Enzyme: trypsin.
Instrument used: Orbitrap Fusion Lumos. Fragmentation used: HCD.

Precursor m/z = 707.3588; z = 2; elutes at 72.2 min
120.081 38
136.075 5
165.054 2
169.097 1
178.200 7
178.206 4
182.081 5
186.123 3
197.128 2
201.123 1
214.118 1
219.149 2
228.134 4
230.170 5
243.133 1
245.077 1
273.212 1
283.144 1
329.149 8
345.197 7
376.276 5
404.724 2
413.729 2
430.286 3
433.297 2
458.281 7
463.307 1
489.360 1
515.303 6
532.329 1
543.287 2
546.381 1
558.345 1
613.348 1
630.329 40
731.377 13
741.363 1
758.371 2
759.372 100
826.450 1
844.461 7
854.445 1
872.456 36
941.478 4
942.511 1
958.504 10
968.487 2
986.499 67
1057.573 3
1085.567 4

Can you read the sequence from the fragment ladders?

For the precursor at m/z 707.3588 in charge state 2+, the neutral mass is 1412.703 Da.

b series, reading in from the N-terminus, initial value a proton (1.007):
b1 345.197: +344.190 = D with the terminal +229.16
b2 458.281: +113.084 = L/I
b3 515.303: +57.022 = G
b4 630.329: +115.026 = D
b5 759.372: +129.043 = E
b6 872.456: +113.084 = L/I
b7 986.499: +114.043 = N
b8 1085.567: +99.068 = V
From the final b ion to the whole peptide (MH+ minus water): 310.13 = tentatively F + Y, order unknown

Reading, N- to C-terminus: [+229.1629]-DLGDELNV{310.13} (unresolved stretches are given as masses). Read L as L or I.

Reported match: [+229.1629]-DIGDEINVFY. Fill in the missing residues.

310.13 Da is FY, whose residues add up to 310.132.
Whole peptide: calculated 1412.703 Da, measured 1412.703.

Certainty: very high
Assignments:
182.08 → y1
329.15 → y2
345.20 → b1
458.28 → b2
515.30 → b3
630.33 → b4
759.37 → b5
872.46 → b6
986.50 → b7
1085.57 → b8
741.36 → b5-H2O
854.45 → b6-H2O
968.49 → b7-H2O
430.29 → a2
731.38 → a5
844.46 → a6
958.50 → a7
1057.57 → a8
186.12 → int(NV-CO)
214.12 → int(NV)
228.13 → int(IN)
243.13 → int(EI)
245.08 → int(DE)
120.08 → immonium F
136.08 → immonium Y
230.17 → cleaved tag